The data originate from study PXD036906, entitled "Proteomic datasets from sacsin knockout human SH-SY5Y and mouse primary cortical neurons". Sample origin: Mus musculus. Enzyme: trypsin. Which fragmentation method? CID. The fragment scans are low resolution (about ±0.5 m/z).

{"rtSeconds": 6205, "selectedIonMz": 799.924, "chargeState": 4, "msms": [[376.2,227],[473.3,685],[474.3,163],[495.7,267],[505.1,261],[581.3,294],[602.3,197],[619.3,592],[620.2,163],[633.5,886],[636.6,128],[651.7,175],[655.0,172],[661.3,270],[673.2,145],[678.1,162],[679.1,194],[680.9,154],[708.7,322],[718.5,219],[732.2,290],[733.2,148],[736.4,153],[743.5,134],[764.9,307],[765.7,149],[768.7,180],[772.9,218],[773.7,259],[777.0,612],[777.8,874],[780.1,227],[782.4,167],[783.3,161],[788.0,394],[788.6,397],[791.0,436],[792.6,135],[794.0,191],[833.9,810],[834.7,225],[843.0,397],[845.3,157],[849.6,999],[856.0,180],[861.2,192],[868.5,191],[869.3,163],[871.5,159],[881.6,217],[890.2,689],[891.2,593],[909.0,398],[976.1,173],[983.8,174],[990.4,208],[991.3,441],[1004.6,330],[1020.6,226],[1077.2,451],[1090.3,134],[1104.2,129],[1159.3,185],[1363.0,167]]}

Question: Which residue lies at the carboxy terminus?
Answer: Residue: lysine (K).

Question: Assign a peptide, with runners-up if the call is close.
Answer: [+229.1629]-QHDPYITSIADLTGQVALYTFC[+57.0215]PK[+229.1629]
Assignment confidence: confident, 99%

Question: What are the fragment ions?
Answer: 376.2 y(1), 473.3 y(2), 633.5 y(3), 881.6 y(5), 983.8 b(6), 792.6 b(12)++, 843.0 b(13)++, 871.5 b(14)++, 1020.6 b(17)++, 1077.2 b(18)++, 1363.0 b(22)++, 976.1 b(16)-H2O++, 474.3 y(2) iso1